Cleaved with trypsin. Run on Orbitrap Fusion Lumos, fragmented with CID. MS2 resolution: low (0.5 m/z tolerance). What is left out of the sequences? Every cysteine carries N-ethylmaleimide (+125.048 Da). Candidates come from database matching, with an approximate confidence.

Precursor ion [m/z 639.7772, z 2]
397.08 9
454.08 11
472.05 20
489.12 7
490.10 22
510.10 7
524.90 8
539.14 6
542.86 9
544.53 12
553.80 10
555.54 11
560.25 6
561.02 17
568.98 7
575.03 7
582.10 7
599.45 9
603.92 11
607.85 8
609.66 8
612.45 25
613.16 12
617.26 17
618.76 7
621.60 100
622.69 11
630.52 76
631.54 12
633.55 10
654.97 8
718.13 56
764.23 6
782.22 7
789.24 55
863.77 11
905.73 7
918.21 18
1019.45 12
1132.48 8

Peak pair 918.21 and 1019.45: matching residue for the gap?
With a residue mass of 101.05, threonine (T) matches the gap of 101.24.

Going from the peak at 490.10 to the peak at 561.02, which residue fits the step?
Difference 70.92, in line with alanine (A) (residue mass 71.04).

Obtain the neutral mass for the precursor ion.
1277.540 Da, from (m/z − 1.00728) × 2.

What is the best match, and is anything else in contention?
DGSTEAGTYSYK [firm, 99%]

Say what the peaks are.
397.08 = y3, 560.25 = y4, 718.13 = y6, 789.24 = y7, 918.21 = y8, 1019.45 = y9, 510.10 = y9 2+, 553.80 = y10 2+, 582.10 = y11 2+, 490.10 = b5, 561.02 = b6, 1132.48 = b11, 472.05 = b5-H2O, 630.52 = prec-H2O 2+